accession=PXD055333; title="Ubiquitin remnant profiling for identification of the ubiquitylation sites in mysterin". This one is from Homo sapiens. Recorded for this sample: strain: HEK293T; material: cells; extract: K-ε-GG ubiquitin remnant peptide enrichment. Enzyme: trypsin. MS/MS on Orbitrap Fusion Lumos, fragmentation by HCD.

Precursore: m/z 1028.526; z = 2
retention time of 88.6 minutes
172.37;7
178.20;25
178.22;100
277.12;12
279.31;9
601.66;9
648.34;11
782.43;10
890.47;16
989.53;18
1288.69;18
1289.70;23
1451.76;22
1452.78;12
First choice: SLFEQYGK[+114.0429]VLEC[+57.0215]DIIK (confidence 90%)
PTMs: a diglycine remnant of ubiquitin on K8 and carbamidomethylation on C12; Formula: C92H146N22O29S; Calculated mass: 2055.0347 Da; Matched intensity: 37%; Cleavages seen: 5 of 15; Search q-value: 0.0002; Measured neutral mass: 2055.037 Da
Fragment ions:
172.37;7 "unknown"
178.20;25 "unknown"
178.22;100 "unknown"
277.12;12 "unknown"
279.31;9 "unknown"
601.66;9 "unknown"
648.34;11 "y5"
782.43;10 "unknown"
890.47;16 "y7"
989.53;18 "y8"
1288.69;18 "y10"
1289.70;23 "y10 isotope"
1451.76;22 "y11"
1452.78;12 "unknown"